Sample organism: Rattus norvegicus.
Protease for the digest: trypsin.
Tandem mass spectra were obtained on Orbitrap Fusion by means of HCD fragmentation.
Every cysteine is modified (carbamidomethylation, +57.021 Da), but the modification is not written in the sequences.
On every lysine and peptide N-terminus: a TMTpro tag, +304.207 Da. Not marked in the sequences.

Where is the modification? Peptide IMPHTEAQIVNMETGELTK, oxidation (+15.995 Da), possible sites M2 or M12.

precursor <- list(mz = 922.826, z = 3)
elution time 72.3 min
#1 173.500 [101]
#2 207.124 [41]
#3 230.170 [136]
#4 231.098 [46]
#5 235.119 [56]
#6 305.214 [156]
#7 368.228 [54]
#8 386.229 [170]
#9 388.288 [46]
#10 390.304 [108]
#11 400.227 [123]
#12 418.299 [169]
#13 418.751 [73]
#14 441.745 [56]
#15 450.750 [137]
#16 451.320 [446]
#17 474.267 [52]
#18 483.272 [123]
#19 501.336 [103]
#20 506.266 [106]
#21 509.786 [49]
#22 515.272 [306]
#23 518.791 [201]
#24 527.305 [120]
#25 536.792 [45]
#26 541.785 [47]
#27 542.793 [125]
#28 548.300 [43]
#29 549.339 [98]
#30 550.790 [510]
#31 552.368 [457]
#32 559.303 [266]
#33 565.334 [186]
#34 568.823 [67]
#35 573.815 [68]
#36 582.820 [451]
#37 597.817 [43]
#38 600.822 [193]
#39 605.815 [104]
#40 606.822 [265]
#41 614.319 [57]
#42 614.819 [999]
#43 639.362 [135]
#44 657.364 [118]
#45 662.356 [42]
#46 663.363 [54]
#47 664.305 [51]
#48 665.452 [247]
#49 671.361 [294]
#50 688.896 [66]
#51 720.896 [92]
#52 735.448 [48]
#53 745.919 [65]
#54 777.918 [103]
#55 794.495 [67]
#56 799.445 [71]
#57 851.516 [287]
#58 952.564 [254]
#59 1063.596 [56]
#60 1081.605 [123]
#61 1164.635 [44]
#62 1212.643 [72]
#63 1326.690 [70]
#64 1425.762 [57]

The answer is M2, corresponding to IM(+15.99)PHTEAQIVNMETGELTK. b6²⁺ at 515.272, b7²⁺ at 550.790 and b9²⁺ at 671.361: consistent with M2, not with M12.

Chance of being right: 0.99
Interpreted peaks:
mz,ion
207.124,internal-PH-CO
231.098,internal-TE
235.119,internal-PH
305.214,whole tag
390.304,a1
400.227,b4²⁺
418.299,b1
441.745,b5-H2O²⁺
450.750,b5²⁺
451.320,y1
501.336,b2-CH4SO
506.266,b6-H2O²⁺
515.272,b6²⁺
541.785,b7-H2O²⁺
550.790,b7²⁺
552.368,y2
565.334,b2
597.817,y8-H2O²⁺
605.815,b8-H2O²⁺
606.822,y8²⁺
614.819,b8²⁺
662.356,b9-H2O²⁺
664.305,internal-PHTEAQ
665.452,y3
671.361,b9²⁺
720.896,b10²⁺
735.448,b4-CH4SO
777.918,b11²⁺
794.495,y4
799.445,b4
851.516,y5
952.564,y6
1063.596,y7-H2O
1081.605,y7
1164.635,b8-CH4SO
1212.643,y8
1326.690,y9
1425.762,y10